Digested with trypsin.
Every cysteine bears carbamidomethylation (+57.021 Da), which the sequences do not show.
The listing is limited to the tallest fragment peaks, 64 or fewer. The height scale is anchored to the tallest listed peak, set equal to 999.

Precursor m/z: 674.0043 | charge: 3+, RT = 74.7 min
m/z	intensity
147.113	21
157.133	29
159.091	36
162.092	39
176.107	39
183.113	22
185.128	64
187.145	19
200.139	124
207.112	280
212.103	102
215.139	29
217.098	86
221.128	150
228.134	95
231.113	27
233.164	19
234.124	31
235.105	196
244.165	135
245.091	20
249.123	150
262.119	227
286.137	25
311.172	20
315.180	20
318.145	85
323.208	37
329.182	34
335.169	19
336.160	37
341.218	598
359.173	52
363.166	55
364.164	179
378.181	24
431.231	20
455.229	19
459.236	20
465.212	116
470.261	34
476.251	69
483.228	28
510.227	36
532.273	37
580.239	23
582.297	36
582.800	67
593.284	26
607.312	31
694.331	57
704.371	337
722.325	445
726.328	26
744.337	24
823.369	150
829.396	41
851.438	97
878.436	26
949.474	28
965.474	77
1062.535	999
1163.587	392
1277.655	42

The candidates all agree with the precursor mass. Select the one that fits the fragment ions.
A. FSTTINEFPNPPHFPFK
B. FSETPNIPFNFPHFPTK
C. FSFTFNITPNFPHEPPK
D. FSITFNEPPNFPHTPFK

Which one? C, FSFTFNITPNFPHEPPK.

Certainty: secure, 99%
Peaks accounted for:
  1062.535 y9+
  341.218 y3+
  722.325 internal-PNFPHE
  1163.587 y10+
  704.371 y6+
  207.112 a2+
  262.119 internal-FN
  235.105 b2+
  364.164 b3-H2O+
  249.123 internal-FT
  221.128 internal-FT-CO
  244.165 y2+
  200.139 internal-NI-CO
  465.212 b4-H2O+
  212.103 internal-PN
  851.438 y7+
  228.134 internal-NI
  217.098 b2-H2O+
  965.474 y8+
  476.251 internal-TFNI
  363.166 internal-TFN
  359.173 internal-PNF
  323.208 y3-H2O+
  582.297 y10++
  329.182 internal-NIT
  470.261 y4+
  607.312 y5+
  234.124 internal-FN-CO
  215.139 internal-IT
  483.228 b4+
  231.113 internal-FT-H2O
  726.328 b6-H2O+
  593.284 internal-PNFPH
  744.337 b6+
  147.113 y1+
  311.172 internal-NIT-H2O
  455.229 a4+
  187.145 internal-IT-CO